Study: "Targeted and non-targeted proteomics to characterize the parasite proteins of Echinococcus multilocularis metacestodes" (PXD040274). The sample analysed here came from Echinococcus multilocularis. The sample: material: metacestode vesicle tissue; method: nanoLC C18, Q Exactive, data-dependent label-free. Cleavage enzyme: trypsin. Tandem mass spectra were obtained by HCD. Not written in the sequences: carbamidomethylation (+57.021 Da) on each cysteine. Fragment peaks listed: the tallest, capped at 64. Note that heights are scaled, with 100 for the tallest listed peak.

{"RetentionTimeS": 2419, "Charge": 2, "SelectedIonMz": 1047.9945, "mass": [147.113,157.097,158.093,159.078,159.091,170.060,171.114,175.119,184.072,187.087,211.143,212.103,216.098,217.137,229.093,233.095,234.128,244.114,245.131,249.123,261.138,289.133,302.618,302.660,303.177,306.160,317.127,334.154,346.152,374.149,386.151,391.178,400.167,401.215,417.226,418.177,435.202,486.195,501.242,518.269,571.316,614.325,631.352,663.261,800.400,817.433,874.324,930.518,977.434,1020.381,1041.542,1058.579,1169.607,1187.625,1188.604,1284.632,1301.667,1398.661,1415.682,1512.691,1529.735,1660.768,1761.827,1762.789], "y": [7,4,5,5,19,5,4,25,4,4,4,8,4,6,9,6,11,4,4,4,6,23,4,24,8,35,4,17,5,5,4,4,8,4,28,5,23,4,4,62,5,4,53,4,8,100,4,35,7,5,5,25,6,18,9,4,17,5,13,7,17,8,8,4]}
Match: WFTMNNNEQIWLTNQR [firm]
Intensity explained: 76%
Species: Echinococcus multilocularis
Stretches of unproven order: W1-F2
Peak identities: 158.093 y1-NH3+; 159.091 Imm-W; 175.119 y1+; 216.098 int TN; 229.093 int NN; 233.095 int TM; 249.123 int FT; 303.177 y2+; 306.160 a2+; 334.154 b2+; 401.215 int WLT; 417.226 y3+; 435.202 b3+; 486.195 int NNEQ; 501.242 y4-NH3+; 518.269 y4+; 614.325 y5-NH3+; 631.352 y5+; 663.261 b5-NH3+; 800.400 y6-NH3+; 817.433 y6+; 930.518 y7+; 1020.381 b8-NH3+; 1041.542 y8-NH3+; 1058.579 y8+; 1169.607 y9-H2O+; 1187.625 y9+; 1284.632 y10-NH3+; 1301.667 y10+; 1398.661 y11-NH3+; 1415.682 y11+; 1512.691 y12-NH3+; 1529.735 y12+; 1660.768 y13+; 1761.827 y14+